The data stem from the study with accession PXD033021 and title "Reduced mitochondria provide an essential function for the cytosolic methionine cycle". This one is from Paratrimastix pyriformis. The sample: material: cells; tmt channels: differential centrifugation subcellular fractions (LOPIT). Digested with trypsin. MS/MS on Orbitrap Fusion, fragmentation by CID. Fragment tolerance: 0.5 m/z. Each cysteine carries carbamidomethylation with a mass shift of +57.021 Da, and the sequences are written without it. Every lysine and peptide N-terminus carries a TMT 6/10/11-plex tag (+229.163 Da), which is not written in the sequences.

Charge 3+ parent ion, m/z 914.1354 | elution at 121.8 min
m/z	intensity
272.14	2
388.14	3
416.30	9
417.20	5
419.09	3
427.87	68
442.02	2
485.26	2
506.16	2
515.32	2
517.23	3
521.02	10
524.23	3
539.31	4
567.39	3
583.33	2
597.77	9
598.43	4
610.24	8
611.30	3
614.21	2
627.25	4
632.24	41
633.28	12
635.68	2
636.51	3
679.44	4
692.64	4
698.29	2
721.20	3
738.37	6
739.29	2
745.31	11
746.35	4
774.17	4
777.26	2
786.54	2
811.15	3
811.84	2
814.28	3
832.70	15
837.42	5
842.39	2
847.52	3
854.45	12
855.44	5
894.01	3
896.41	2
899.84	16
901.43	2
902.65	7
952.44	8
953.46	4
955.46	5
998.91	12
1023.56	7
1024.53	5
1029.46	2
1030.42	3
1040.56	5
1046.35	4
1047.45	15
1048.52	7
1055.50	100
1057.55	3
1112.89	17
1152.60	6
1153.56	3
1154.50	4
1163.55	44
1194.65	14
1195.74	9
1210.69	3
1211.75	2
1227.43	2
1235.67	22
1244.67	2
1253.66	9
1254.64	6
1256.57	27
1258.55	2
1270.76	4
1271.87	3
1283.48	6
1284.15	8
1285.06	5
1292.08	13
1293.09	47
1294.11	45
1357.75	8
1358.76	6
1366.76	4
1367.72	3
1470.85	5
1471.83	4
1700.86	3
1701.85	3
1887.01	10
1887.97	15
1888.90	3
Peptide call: WTDLSSQFYLTEADVQAQRPR
ID confidence: firm
PTMs: only the fixed ones
Calculated mass: 2739.3819 Da
Mass error: +0.9 ppm
Explained intensity: 60%
Bonds covered: 13 of 20
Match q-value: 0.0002
Protein's organism: Paratrimastix pyriformis
Peaks accounted for:
  272.14 y2
  854.45 y7
  427.87 y7^2
  1040.56 y9
  521.02 y9^2
  1270.76 y11
  847.52 y14^2
  998.91 y17^2
  1055.50 y18^2
  1112.89 y19^2
  1163.55 y20^2
  416.30 b1
  517.23 b2
  632.24 b3
  745.31 b4
  1047.45 b7
  1194.65 b8
  597.77 b8^2
  1357.75 b9
  1470.85 b10
  786.54 b11^2
  1700.86 b12
  1887.01 b14
  1057.55 b16^2
  539.31 y4-17
  610.24 y5-17
  738.37 y6-17
  837.42 y7-17
  952.44 y8-17
  1023.56 y9-17
  1253.66 y11-17
  614.21 b3-18
  901.43 b6-18
  1029.46 b7-18
  1030.42 b7-17
  388.14 a1
  611.30 y5-17 13C
  633.28 b3 13C
  739.29 y6-17 13C
  746.35 b4 13C
  855.44 y7 13C
  953.46 y8-17 13C
  1024.53 y9-17 13C
  1195.74 b8 13C
  1254.64 y11-17 13C
  1271.87 y11 13C
  1358.76 b9 13C
  1471.83 b10 13C
  1701.85 b12 13C